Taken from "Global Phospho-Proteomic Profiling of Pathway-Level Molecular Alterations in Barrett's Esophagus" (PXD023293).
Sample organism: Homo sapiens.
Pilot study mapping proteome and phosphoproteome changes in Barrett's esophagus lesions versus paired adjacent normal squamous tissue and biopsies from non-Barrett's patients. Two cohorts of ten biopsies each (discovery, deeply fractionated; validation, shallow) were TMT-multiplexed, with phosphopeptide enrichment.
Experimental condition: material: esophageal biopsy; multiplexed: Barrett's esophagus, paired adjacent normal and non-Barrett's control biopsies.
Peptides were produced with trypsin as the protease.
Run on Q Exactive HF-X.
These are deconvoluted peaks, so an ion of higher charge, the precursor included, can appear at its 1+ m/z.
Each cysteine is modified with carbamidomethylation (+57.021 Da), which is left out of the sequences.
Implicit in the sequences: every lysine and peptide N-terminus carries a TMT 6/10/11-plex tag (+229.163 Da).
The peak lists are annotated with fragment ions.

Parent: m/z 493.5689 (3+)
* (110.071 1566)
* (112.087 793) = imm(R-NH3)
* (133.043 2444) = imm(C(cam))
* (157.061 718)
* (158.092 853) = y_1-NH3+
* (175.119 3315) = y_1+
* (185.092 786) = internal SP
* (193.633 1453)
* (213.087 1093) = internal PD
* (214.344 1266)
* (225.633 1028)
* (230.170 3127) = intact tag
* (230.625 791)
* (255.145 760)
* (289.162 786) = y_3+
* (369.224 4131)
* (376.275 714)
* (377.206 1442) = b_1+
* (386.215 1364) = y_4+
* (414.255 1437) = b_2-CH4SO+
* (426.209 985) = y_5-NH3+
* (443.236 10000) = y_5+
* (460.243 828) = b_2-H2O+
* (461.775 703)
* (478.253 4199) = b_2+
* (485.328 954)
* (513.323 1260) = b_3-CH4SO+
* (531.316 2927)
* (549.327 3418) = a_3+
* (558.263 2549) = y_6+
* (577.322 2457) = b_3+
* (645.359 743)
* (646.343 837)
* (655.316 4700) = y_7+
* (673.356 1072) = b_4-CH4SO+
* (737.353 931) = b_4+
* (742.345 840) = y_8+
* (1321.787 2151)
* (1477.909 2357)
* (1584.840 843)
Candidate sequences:
* M(+15.99)TVCSPDGPGGR: 0.99
Formula: C56[13C]4H100N17[15N]O21S2
Mass error: -0.5 ppm
Matched intensity: 68%
Backbone bonds with an ion: 10 of 11
Organism: Homo sapiens
Observed mass: 1477.685 Da
Residues the ladder does not order: none